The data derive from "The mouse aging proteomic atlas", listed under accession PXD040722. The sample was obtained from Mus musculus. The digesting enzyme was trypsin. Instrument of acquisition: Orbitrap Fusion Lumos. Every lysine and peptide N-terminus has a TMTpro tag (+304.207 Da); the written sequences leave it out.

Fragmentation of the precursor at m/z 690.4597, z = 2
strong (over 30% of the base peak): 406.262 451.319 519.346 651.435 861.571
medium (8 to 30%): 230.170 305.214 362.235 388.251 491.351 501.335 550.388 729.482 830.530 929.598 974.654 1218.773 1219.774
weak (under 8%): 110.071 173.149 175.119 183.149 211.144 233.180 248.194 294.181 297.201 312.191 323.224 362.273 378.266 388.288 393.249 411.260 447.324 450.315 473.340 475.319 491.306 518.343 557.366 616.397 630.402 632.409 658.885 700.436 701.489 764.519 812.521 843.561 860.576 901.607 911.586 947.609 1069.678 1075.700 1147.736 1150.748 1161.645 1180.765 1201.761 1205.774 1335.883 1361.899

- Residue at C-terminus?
  K (lysine).

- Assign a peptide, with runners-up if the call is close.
  TIPITVK, probability 99%

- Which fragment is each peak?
  183.149 = int(IP-CO), 211.144 = int(IP), 294.181 = int(PIT-H2O), 305.214 = tag ion, 312.191 = int(PIT), 378.266 = a1, 406.262 = b1, 411.260 = int(PITV), 451.319 = y1, 491.351 = a2, 501.335 = b2-H2O, 519.346 = b2, 550.388 = y2, 616.397 = b3, 651.435 = y3, 701.489 = a4, 729.482 = b4, 764.519 = y4, 812.521 = b5-H2O, 830.530 = b5, 843.561 = y5-H2O, 861.571 = y5, 901.607 = a6, 911.586 = b6-H2O, 929.598 = b6, 974.654 = y6

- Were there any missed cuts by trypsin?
  Missed cleavages: none.